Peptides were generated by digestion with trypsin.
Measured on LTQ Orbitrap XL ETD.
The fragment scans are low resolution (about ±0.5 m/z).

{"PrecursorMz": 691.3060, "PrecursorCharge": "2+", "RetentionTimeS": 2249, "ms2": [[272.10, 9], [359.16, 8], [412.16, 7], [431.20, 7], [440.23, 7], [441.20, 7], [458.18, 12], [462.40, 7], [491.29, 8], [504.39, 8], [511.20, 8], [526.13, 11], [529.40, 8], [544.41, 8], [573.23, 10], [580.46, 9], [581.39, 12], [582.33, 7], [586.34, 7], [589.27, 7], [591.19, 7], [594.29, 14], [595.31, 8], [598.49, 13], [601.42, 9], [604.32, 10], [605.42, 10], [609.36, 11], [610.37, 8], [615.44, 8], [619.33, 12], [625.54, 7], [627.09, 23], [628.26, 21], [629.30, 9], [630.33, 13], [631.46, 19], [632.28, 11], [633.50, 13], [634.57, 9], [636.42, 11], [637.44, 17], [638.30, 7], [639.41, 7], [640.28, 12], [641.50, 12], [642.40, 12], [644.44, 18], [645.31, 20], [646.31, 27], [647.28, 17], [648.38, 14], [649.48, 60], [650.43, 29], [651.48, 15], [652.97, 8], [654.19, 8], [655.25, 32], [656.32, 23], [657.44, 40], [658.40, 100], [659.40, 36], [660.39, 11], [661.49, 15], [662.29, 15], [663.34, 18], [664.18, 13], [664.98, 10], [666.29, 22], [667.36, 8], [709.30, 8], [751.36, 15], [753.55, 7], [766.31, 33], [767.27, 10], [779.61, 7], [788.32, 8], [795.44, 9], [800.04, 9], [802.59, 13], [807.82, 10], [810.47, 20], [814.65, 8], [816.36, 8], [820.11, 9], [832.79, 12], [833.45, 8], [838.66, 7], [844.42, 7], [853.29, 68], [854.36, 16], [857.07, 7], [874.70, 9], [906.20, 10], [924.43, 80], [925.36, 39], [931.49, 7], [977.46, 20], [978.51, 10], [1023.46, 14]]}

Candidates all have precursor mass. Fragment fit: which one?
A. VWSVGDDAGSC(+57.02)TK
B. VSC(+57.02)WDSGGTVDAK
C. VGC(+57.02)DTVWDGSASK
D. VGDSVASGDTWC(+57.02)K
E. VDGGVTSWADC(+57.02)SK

Choice D (VGDSVASGDTWC(+57.02)K).

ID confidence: 99%
Peak identities: 594.29: y4; 709.30: y5; 766.31: y6; 853.29: y7; 924.43: y8; 1023.46: y9; 272.10: b3; 359.16: b4; 458.18: b5; 529.40: b6; 788.32: b9; 440.23: b5-H2O; 511.20: b6-H2O; 655.25: b8-H2O; 767.27: y6 isotope; 854.36: y7 isotope; 925.36: y8 isotope